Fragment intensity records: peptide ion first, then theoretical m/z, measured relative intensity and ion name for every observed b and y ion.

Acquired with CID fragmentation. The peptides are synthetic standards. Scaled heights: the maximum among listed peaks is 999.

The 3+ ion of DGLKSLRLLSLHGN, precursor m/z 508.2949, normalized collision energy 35
• 164.074 1 "y3++"
• 173.056 141 "b2+"
• 190.082 71 "y2+"
• 251.137 11 "b5++"
• 264.132 6 "y5++"
• 286.140 52 "b3+"
• 327.141 129 "y3+"
• 377.216 35 "y7++"
• 385.730 130 "b7++"
• 414.235 32 "b4+"
• 440.225 60 "y4+"
• 442.272 79 "b8++"
• 455.267 65 "y8++"
• 498.814 165 "b9++"
• 501.267 16 "b5+"
• 511.809 34 "y9++"
• 527.257 142 "y5+"
• 542.330 307 "b10++"
• 555.325 862 "y10++"
• 598.872 578 "b11++"
• 614.351 33 "b6+"
• 619.372 471 "y11++"
• 640.341 76 "y6+"
• 667.401 999 "b12++"
• 675.914 52 "y12++"
• 695.912 90 "b13++"
• 704.425 52 "y13++"
• 753.425 61 "y7+"
• 770.452 24 "b7+"
• 883.536 35 "b8+"
• 909.526 3 "y8+"
• 996.620 13 "b9+"
• 1022.611 2 "y9+"
• 1083.652 17 "b10+"
• 1109.643 4 "y10+"
• 1196.736 31 "b11+"

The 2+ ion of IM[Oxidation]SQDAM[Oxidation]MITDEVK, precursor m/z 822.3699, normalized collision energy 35
• 246.181 30 "y2+"
• 261.127 113 "b2+"
• 348.159 41 "b3+"
• 375.224 57 "y3+"
• 418.215 3 "y7++"
• 476.217 48 "b4+"
• 490.251 163 "y4+"
• 527.251 34 "y9++"
• 591.244 849 "b5+"
• 591.298 849 "y5+"
• 648.794 15 "y11++"
• 662.281 82 "b6+"
• 692.310 133 "y12++"
• 704.383 258 "y6+"
• 765.828 183 "y13++"
• 809.317 69 "b7+"
• 835.423 303 "y7+"
• 940.357 116 "b8+"
• 982.458 297 "y8+"
• 1053.441 651 "b9+"
• 1053.495 651 "y9+"
• 1154.489 109 "b10+"
• 1168.522 400 "y10+"
• 1269.516 102 "b11+"
• 1296.581 129 "y11+"
• 1383.613 999 "y12+"
• 1398.559 75 "b12+"
• 1497.627 111 "b13+"
• 1530.648 2 "y13+"

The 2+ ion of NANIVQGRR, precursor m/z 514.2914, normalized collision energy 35
• 175.119 999 "y1+"
• 186.087 531 "b2+"
• 300.130 475 "b3+"
• 308.188 142 "y5++"
• 331.220 50 "y2+"
• 364.730 298 "y6++"
• 388.242 204 "y3+"
• 413.214 954 "b4+"
• 421.751 503 "y7++"
• 427.236 131 "b8++"
• 457.270 506 "y8++"
• 615.369 372 "y5+"
• 640.341 186 "b6+"
• 697.363 15 "b7+"
• 728.453 122 "y6+"
• 842.495 78 "y7+"
• 853.464 707 "b8+"

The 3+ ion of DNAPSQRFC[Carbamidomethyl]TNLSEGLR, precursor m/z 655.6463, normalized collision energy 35
• 230.077 77 "b2+"
• 281.153 5 "y5++"
• 288.203 10 "y2+"
• 301.114 69 "b3+"
• 337.695 12 "y6++"
• 345.224 40 "y3+"
• 385.183 10 "b7++"
• 398.167 8 "b4+"
• 445.241 23 "y8++"
• 458.717 24 "b8++"
• 474.267 54 "y4+"
• 485.199 33 "b5+"
• 525.256 76 "y9++"
• 538.733 57 "b9++"
• 561.299 135 "y5+"
• 589.256 84 "b10++"
• 598.790 92 "y10++"
• 613.258 93 "b6+"
• 646.278 341 "b11++"
• 674.383 38 "y6+"
• 676.841 119 "y11++"
• 702.820 135 "b12++"
• 740.870 33 "y12++"
• 746.336 69 "b13++"
• 769.359 36 "b7+"
• 784.386 86 "y13++"
• 788.426 51 "y7+"
• 832.912 999 "y14++"
• 889.474 60 "y8+"
• 916.427 25 "b8+"
• 1049.504 122 "y9+"
• 1076.458 7 "b9+"
• 1177.505 2 "b10+"
• 1196.573 3 "y10+"
• 1404.632 1 "b12+"

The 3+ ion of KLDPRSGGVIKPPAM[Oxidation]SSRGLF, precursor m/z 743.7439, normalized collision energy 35
• 227.637 5 "b4++"
• 242.186 14 "b2+"
• 279.170 48 "y2+"
• 290.166 9 "y5++"
• 336.192 1 "y3+"
• 349.203 20 "b6++"
• 357.213 184 "b3+"
• 406.225 7 "b8++"
• 407.200 5 "y7++"
• 442.718 10 "y8++"
• 454.266 15 "b4+"
• 491.245 61 "y9++"
• 492.293 13 "y4+"
• 512.301 69 "b10++"
• 539.771 823 "y10++"
• 576.348 237 "b11++"
• 579.325 658 "y5+"
• 603.819 358 "y11++"
• 610.367 13 "b5+"
• 666.357 39 "y6+"
• 673.401 32 "b13++"
• 697.399 49 "b6+"
• 738.406 1 "y14++"
• 754.421 7 "b7+"
• 782.437 9 "b15++"
• 810.432 23 "y16++"
• 811.442 10 "b8+"
• 813.392 19 "y7+"
• 869.469 5 "b17++"
• 884.429 41 "y8+"
• 888.483 6 "y17++"
• 910.510 78 "b9+"
• 937.009 999 "y18++"
• 947.520 7 "b18++"
• 976.031 9 "b19++"
• 981.482 187 "y9+"
• 994.523 30 "y19++"
• 1023.595 132 "b10+"
• 1032.573 57 "b20++"
• 1051.065 43 "y20++"
• 1078.535 339 "y10+"
• 1151.690 350 "b11+"
• 1206.630 22 "y11+"
• 1319.714 2 "y12+"
• 1416.832 1 "b14+"
• 1418.782 1 "y13+"
• 1475.804 1 "y14+"

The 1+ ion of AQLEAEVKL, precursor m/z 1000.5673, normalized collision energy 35
• 313.187 44 "b3+"
• 359.265 71 "y3+"
• 442.230 154 "b4+"
• 488.308 65 "y4+"
• 513.267 105 "b5+"
• 559.345 223 "y5+"
• 642.309 738 "b6+"
• 688.388 70 "y6+"
• 741.378 999 "b7+"
• 801.472 157 "y7+"
• 869.473 147 "b8+"
• 929.530 11 "y8+"

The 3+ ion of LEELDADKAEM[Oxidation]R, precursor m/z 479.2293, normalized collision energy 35
• 175.119 3 "y1+"
• 226.102 12 "y3++"
• 243.134 531 "b2+"
• 261.621 11 "y4++"
• 322.154 81 "y2+"
• 325.668 69 "y5++"
• 372.177 95 "b3+"
• 383.182 33 "y6++"
• 451.197 40 "y3+"
• 485.261 13 "b4+"
• 493.245 9 "b9++"
• 522.234 58 "y4+"
• 557.767 31 "b10++"
• 597.277 53 "y10++"
• 600.288 43 "b5+"
• 631.284 7 "b11++"
• 650.329 25 "y5+"
• 661.798 999 "y11++"
• 671.325 6 "b6+"
• 765.356 8 "y6+"
• 786.352 16 "b7+"
• 836.393 8 "y7+"
• 914.447 4 "b8+"
• 951.420 4 "y8+"
• 985.484 2 "b9+"
• 1064.504 1 "y9+"
• 1114.526 1 "b10+"

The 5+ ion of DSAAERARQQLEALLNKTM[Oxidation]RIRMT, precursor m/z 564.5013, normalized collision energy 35
• 203.066 28 "b2+"
• 204.107 3 "y3++"
• 226.136 12 "y5+++"
• 251.106 2 "y2+"
• 274.103 9 "b3+"
• 275.147 2 "y6+++"
• 286.479 2 "b8+++"
• 329.165 3 "b9+++"
• 345.140 10 "b4+"
• 351.164 7 "b7++"
• 351.528 7 "y8+++"
• 371.851 16 "b10+++"
• 389.543 57 "y9+++"
• 407.207 29 "y3+"
• 409.546 9 "b11+++"
• 412.217 20 "y6++"
• 427.237 135 "y10+++"
• 429.215 41 "b8++"
• 452.560 54 "b12+++"
• 462.741 182 "y7++"
• 464.932 114 "y11+++"
• 474.183 14 "b5+"
• 476.239 43 "b13+++"
• 488.611 116 "y12+++"
• 493.244 20 "b9++"
• 513.934 8 "b14+++"
• 520.291 14 "y4+"
• 526.789 257 "y8++"
• 531.625 96 "y13+++"
• 557.273 112 "b10++"
• 569.320 11 "y14+++"
• 583.810 434 "y9++"
• 589.643 46 "b16+++"
• 612.006 20 "y15+++"
• 613.815 257 "b11++"
• 630.284 71 "b6+"
• 632.341 74 "b17+++"
• 640.352 473 "y10++"
• 666.024 44 "b18+++"
• 678.337 706 "b12++"
• 696.894 244 "y11++"
• 701.321 79 "b7+"
• 706.726 20 "y17+++"
• 713.855 622 "b13++"
• 730.405 10 "y18+++"
• 732.413 381 "y12++"
• 770.397 999 "b14++"
• 782.439 5 "y19+++"
• 796.934 139 "y13++"
• 823.428 3 "y6+"
• 825.453 3 "y20+++"
• 826.939 184 "b15++"
• 853.476 10 "y14++"
• 857.422 3 "b8+"
• 883.961 73 "b16++"
• 900.478 2 "b23+++"
• 901.822 3 "y23+++"
• 917.505 3 "y15++"
• 981.535 5 "y16++"
• 985.481 1 "b9+"
• 998.532 1 "b18++"
• 1052.570 1 "y8+"
• 1072.050 1 "b19++"
• 1113.540 1 "b10+"
• 1284.693 1 "b22++"
• 1426.703 1 "b13+"

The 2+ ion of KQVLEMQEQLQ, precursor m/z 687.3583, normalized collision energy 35
• 257.161 17 "b2+"
• 260.160 74 "y2+"
• 356.229 29 "b3+"
• 365.202 10 "b6++"
• 388.219 25 "y3+"
• 429.231 46 "b7++"
• 469.313 19 "b4+"
• 493.752 43 "b8++"
• 517.262 134 "y4+"
• 557.782 271 "b9++"
• 598.356 109 "b5+"
• 614.324 999 "b10++"
• 645.320 127 "y5+"
• 729.396 38 "b6+"
• 776.361 45 "y6+"
• 857.455 48 "b7+"
• 905.403 51 "y7+"
• 986.498 73 "b8+"
• 1018.487 28 "y8+"
• 1114.556 127 "b9+"
• 1117.556 15 "y9+"
• 1227.640 595 "b10+"
• 1245.614 54 "y10+"